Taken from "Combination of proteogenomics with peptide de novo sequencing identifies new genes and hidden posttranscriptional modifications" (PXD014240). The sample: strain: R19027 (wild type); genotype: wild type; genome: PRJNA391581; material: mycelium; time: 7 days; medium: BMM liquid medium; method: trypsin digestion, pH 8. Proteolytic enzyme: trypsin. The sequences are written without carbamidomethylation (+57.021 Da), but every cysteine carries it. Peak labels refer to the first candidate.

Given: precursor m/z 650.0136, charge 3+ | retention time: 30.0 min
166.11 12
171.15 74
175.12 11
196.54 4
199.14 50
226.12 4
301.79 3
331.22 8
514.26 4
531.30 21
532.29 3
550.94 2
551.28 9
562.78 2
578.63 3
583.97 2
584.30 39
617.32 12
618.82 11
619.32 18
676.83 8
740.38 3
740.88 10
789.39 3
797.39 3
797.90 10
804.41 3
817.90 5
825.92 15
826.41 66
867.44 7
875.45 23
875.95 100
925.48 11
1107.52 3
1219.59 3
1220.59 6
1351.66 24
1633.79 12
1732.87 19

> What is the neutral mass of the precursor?
1947.019 Da, calculated as (m/z − 1.00728) × 3.

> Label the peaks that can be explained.
175.12 y1 +R, 331.22 y2 +R, 531.30 y4 +AE, 618.82 y10++, 1351.66 y11 +D, 740.38 y12++ +K, 825.92 y14++ +GN, 550.94 y14+++, 875.45 y15++ +V, 583.97 y15+++, 199.14 b2 +VV, 1219.59 y10-NH3, 1633.79 y14-NH3, 1732.87 y15-NH3, 171.15 a2

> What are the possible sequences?
VVVGNKDLFQTTDAERR
Confidence: near certain, 99%